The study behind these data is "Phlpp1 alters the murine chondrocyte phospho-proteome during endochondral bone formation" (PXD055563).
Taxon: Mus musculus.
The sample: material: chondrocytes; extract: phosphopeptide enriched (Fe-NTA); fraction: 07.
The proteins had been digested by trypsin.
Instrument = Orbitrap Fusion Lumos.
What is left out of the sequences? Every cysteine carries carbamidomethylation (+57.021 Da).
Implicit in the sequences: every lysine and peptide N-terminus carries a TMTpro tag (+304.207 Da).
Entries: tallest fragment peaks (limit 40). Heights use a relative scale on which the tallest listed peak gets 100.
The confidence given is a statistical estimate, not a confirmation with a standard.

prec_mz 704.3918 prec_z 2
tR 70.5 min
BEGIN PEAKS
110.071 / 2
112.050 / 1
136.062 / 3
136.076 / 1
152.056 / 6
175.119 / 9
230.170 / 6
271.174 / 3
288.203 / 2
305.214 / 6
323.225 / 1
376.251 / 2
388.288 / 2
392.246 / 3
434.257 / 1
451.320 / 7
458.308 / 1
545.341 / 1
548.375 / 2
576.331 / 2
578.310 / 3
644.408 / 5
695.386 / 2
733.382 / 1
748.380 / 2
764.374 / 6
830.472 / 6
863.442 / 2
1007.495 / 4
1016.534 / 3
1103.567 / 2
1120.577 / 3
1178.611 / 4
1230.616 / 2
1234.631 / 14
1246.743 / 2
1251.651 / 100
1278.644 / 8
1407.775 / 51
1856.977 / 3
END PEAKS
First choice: SGEGEVSGLLR, near certain, 99%
Theoretical neutral mass: 1406.7690 Da | Explained intensity: 39% | Bond coverage: 8 of 10 | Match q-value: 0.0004 | From protein: Transcription intermediary factor 1-beta (Trim28, Q62318) | Species: Mus musculus | Neutral mass: 1406.769 Da | Order not shown by the fragments: G2-E3, G4-E5
Explained peaks: y1 = 175.119, y2 = 288.203, y4 = 458.308, y5 = 545.341, y6 = 644.408, y8 = 830.472, y10 = 1016.534, b1 = 392.246, b3 = 578.310, b5 = 764.374, b6 = 863.442, b8 = 1007.495, b9 = 1120.577, y2-17 = 271.174, p-18^2 = 695.386, p = 1407.775, whole tag = 305.214